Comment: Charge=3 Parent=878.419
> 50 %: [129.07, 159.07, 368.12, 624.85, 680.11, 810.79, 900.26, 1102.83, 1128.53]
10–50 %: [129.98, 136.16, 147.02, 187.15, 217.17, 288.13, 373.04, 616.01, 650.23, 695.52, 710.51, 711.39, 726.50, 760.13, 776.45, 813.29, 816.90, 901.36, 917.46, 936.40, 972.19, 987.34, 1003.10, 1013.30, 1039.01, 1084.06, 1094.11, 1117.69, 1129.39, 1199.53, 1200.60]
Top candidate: SVTIHDQHNTDWADLSSQFYLR [90%]
Modifications: none
Intensity explained: 44%
Bond coverage: 8 of 21
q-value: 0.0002
Precursor neutral mass: 2632.235 Da
Assignments: 136.16 = Imm-Y; 159.07 = Imm-W; 187.15 = b2; 288.13 = y2 or b3; 624.85 = b11(2+); 726.50 = y5; 810.79 = b14(2+); 813.29 = y6; 900.26 = y7; 901.36 = y7 13C; 1013.30 = y8; 1128.53 = y9; 1129.39 = y9 13C; 1199.53 = y10; 1200.60 = y10 13C

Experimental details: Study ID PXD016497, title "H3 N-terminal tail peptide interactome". Source species: Xenopus laevis. Sample conditions: material: egg extract; extract: biotinylated H3.3 N-terminal tail peptide pull-down, streptavidin beads. The digestion used trypsin. Mass spectrometer Orbitrap Fusion, fragmentation HCD. Fragments were measured at unit resolution, so match them within 0.5 m/z.